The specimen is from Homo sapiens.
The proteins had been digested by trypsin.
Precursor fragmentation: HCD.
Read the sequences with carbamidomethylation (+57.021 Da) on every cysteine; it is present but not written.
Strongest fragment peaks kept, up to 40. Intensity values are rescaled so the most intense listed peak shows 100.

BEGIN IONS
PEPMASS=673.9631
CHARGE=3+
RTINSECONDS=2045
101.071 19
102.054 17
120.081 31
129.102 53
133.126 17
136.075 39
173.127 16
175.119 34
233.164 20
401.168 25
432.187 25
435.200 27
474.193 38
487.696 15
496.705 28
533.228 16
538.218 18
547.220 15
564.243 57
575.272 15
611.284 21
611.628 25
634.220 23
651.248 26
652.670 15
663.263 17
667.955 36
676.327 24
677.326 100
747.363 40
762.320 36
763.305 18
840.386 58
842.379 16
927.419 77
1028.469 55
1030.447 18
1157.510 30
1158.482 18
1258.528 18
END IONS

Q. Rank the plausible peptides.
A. SDRDCKTETSYLEMER
Confidence in the match: firm

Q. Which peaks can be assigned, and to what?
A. 102.054 immonium E, 136.075 immonium Y, 175.119 y1, 432.187 b7++, 435.200 y3, 474.193 b4, 487.696 b8-H2O++, 496.705 b8++, 538.218 b9-H2O++, 547.220 y4-NH3, 564.243 y4, 634.220 b5, 663.263 b11-H2O++, 667.955 prec-H2O+++, 677.326 y5, 762.320 b6, 840.386 y6, 927.419 y7, 1028.469 y8, 1157.510 y9

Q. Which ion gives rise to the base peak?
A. m/z: 677.326 | Ion: y5 | Description: the last 5 residues (LEMER), charge 1+

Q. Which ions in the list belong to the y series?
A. y1, y3, y4, y5, y6, y7, y8 and y9.

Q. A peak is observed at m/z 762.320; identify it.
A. m/z 762.320: b6, the first 6 residues (SDRDCK), charge 1+.

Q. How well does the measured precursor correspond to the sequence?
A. Calculated m/z: 673.9631; error: +0.1 ppm.